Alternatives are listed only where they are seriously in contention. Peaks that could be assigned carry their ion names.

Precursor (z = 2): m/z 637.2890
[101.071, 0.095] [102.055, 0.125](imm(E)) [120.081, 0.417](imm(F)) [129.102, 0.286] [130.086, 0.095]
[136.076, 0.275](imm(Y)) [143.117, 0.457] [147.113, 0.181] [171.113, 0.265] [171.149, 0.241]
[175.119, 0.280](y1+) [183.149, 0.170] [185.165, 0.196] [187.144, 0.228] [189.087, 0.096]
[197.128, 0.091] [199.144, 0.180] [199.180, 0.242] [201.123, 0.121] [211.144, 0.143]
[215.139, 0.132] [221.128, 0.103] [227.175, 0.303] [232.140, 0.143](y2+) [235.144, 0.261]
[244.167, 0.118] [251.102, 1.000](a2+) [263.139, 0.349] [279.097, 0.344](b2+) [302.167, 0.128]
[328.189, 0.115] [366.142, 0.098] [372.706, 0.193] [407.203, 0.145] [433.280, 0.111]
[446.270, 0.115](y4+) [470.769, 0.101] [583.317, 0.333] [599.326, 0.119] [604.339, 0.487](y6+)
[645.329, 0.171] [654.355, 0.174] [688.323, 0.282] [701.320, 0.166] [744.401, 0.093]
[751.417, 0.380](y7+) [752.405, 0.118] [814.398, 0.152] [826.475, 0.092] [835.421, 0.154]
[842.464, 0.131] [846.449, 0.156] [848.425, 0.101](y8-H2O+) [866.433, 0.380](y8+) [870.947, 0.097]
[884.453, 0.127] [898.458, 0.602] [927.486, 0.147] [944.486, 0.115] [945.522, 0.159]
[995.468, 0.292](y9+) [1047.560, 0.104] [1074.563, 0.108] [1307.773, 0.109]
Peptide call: DYEDFGTTLGR, probability 0.99
PTMs: none | Monoisotopic mass: 1272.5622 Da | Precursor mass error: +0.9 ppm | Matched intensity: 33% | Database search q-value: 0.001 | Source protein: Uncharacterized protein (CAUS1442_LOCUS8828, A0A7R9WX27) | Protein positions: 198-208 | Taxon: Craspedostauros australis | Order not fixed by the main ion series: D1-Y2, G6-T7, T8-L9

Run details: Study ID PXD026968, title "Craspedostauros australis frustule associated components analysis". Species sampled: Craspedostauros australis. Sample conditions: material: frustule (cell wall) extract. The enzyme used for digestion was trypsin. MS instrument: Q Exactive HF.